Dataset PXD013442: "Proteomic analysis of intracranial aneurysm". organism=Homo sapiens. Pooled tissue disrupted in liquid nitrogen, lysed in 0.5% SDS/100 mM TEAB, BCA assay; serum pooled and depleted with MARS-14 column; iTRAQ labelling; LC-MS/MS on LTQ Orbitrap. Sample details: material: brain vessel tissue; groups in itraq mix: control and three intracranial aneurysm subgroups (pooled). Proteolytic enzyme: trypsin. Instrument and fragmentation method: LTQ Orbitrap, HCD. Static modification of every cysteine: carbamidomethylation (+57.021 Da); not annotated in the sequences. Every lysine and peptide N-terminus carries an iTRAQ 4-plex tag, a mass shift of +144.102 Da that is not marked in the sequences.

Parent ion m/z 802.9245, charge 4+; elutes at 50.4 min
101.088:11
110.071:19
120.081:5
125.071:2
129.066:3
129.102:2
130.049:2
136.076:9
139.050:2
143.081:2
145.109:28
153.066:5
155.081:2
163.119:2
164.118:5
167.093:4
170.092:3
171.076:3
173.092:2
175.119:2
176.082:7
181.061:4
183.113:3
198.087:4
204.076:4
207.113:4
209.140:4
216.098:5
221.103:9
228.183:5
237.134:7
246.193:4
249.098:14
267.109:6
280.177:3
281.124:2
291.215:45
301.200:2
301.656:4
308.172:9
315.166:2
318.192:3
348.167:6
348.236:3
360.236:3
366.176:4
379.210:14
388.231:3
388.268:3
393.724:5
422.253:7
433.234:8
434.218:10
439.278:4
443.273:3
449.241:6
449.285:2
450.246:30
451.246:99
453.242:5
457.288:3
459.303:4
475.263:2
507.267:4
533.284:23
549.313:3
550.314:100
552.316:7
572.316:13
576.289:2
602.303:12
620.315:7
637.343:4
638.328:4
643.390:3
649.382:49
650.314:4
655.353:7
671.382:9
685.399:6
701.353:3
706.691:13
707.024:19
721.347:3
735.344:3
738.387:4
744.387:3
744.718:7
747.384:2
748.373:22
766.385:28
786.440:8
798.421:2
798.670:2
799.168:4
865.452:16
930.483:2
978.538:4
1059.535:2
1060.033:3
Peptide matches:
1) YAATSQVLLPSKDVMQGTDEHVVCK | almost certain
PTMs: only the fixed ones | Bond coverage: 13 of 24 | Protein's organism: Homo sapiens | Observed mass: 3207.669 Da | Residues whose order the peaks leave open: T4-S5, P10-E20
Peak assignments: immonium H (110.07), immonium Y (136.08), internal AA (143.08), cleaved tag (145.11), internal AT-H2O (155.08), internal AT (173.09), internal SQ-H2O (198.09), internal HV-CO (209.14), internal SQ (216.10), internal HV (237.13), internal EH-H2O (249.10), internal EH (267.11), a1 (280.18), y1 (291.22), b1 (308.17), internal SQV (315.17), internal EHV-H2O (348.17), internal SK (360.24), internal EHV (366.18), b2 (379.21), internal KD (388.23), y5++ (393.72), a3 (422.25), y2-H2O (433.23), y2-NH3 (434.22), internal PSK-H2O (439.28), y6-H2O++ (449.24), b3 (450.25), y2 (451.25), internal PSK (457.29), internal SKD (475.26), b4-H2O (533.28), y3 (550.31), internal PSKD (572.32), b5-H2O (620.32), b5 (638.33), y4 (649.38), y10-NH3++ (650.31), internal PSKDV (671.38), y16+++ (706.69), y16+++ isotope (707.02), a6 (738.39), y17+++ (744.39), y17+++ isotope (744.72), b6-H2O (748.37), b6 (766.39), y5 (786.44), precursor-H2O++++ (798.42), precursor-NH3++++ (798.67), b7 (865.45), b8 (978.54), y16++ (1059.54), y16++ isotope (1060.03)